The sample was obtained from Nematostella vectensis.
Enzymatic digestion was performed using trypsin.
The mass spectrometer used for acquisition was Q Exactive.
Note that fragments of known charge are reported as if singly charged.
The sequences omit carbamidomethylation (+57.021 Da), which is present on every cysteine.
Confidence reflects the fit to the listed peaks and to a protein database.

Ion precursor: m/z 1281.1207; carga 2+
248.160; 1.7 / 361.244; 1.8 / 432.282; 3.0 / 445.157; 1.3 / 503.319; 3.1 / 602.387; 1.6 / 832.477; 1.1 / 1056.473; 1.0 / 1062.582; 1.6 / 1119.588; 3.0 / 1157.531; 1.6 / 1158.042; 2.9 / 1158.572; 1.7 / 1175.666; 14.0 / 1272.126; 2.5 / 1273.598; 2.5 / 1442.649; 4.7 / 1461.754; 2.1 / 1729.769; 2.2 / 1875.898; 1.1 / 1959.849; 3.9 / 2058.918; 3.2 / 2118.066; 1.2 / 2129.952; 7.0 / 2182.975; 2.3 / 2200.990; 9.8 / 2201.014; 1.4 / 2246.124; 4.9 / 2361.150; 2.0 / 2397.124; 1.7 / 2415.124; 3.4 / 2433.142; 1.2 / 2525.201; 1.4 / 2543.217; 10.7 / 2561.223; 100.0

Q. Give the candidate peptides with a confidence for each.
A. AEDELKNANDRADSAETEVAALTK (99%)

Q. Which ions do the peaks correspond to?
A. y2 at 248.160; y3 at 361.244; y4 at 432.282; b4 at 445.157; y5 at 503.319; y6 at 602.387; y8 at 832.477; b20-18(2+) at 1056.473; y11 at 1119.588; b13 at 1442.649; y14 at 1461.754; b16 at 1729.769; y18 at 1875.898; b18 at 1959.849; b19 at 2058.918; b20 at 2129.952; b21-18 at 2182.975; b21 at 2200.990; y21 at 2246.124; y22 at 2361.150; b23-18 at 2397.124; b23 at 2415.124; prec at 2561.223